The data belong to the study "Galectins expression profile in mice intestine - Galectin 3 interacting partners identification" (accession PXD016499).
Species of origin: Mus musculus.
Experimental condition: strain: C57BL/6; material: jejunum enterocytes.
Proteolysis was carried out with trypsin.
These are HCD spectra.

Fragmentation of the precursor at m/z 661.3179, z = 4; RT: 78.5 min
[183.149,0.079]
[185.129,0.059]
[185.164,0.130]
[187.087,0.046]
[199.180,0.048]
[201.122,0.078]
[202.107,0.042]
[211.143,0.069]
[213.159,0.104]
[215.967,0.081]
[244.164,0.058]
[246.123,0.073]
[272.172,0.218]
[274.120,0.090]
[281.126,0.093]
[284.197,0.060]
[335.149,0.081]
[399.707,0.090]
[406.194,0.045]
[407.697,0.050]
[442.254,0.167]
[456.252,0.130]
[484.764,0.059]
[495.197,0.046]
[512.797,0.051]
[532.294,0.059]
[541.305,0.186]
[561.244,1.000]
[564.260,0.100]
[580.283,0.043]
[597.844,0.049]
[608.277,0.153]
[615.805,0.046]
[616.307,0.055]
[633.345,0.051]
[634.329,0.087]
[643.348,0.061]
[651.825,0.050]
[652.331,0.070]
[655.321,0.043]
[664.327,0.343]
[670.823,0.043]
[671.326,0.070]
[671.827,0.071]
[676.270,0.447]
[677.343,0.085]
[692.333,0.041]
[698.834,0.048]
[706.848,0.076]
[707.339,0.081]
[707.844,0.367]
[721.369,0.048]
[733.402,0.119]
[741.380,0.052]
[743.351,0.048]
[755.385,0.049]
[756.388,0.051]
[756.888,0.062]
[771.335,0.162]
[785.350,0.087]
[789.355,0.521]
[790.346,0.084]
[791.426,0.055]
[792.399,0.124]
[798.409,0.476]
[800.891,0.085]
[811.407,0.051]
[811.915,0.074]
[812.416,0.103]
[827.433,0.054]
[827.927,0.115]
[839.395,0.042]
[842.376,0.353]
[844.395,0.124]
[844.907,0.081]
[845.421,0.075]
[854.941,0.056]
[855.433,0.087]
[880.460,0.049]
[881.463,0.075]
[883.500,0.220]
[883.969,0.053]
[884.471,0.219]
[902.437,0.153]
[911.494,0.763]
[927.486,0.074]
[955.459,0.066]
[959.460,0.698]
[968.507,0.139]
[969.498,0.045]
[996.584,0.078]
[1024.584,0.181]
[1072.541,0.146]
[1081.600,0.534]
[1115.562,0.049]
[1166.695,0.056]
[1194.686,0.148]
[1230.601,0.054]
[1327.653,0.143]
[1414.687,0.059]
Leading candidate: (+57.02)-AHDGGIYAISWSPDSTHLLSASGDK
Confidence: 30%
Next best: AH(+57.02)DGGIYAISWSPDSTHLLSASGDK, probability 20%; AHD(+57.02)GGIYAISWSPDSTHLLSASGDK, probability 20%
The doubt is over which residue is modified.
Marked peaks under the best match: 274.120 y6-NH3^2, 406.194 y4, 495.197 b5, 564.260 y6, 580.283 a6, 608.277 b6, 615.805 y12^2, 616.307 y12^2 isotope, 655.321 y13-H2O^2, 664.327 y13^2, 677.343 y7, 698.834 y14-H2O^2, 707.844 y14^2, 743.351 a7, 771.335 b7, 800.891 y15^2, 842.376 b8, 844.395 y16^2, 927.486 y9, 955.459 b9, 1115.562 y11, 1230.601 y12, 1327.653 y13, 1414.687 y14